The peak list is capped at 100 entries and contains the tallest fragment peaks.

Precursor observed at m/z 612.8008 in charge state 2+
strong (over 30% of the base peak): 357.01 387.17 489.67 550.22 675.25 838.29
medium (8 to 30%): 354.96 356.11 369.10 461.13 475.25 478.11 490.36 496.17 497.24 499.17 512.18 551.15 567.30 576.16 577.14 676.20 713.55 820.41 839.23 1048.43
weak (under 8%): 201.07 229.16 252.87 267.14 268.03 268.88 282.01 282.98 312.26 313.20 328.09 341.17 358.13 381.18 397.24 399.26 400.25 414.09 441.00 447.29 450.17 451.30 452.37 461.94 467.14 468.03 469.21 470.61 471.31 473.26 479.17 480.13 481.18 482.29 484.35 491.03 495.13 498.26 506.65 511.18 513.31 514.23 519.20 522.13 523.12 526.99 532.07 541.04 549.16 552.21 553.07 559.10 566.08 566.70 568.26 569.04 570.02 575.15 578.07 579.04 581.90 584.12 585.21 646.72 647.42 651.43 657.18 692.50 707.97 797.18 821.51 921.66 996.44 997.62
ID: DLPWYYPLTG, probability 0.99
Molecular formula: C61H81N11O16 | Precursor mass error: +0.6 ppm | Share of listed intensity explained: 41% | Bond coverage: 5 of 9 | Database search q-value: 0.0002 | Source protein: Sterol 24-C-methyltransferase erg6 (erg6, O14321) | Organism: Schizosaccharomyces pombe | Measured neutral mass: 1223.587 Da | Stretches of unproven order: D1-L2, P3-W4, P7-L8, T9-G10
Ions assigned: {"201.07": "a2", "229.16": "b2", "369.10": "y4-H2O", "387.17": "y4", "512.18": "b4", "550.22": "y5", "551.15": "y5 M+1", "675.25": "b5", "676.20": "b5 M+1", "820.41": "b6-H2O", "821.51": "b6-H2O M+1", "838.29": "b6", "839.23": "b6 M+1", "996.44": "y8", "997.62": "y8 M+1", "1048.43": "b8"}

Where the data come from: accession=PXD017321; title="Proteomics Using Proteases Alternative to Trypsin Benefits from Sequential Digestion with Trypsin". In terms of species, the sample is from Schizosaccharomyces pombe OY26. Conditions of this sample: strain: oy26; material: whole cell lysate; extract: in-gel digest with AspN. Digestion enzyme: Asp-N. Spectra were recorded on LTQ Orbitrap Elite using CID fragmentation. The fragment scans are low resolution (about ±0.5 m/z).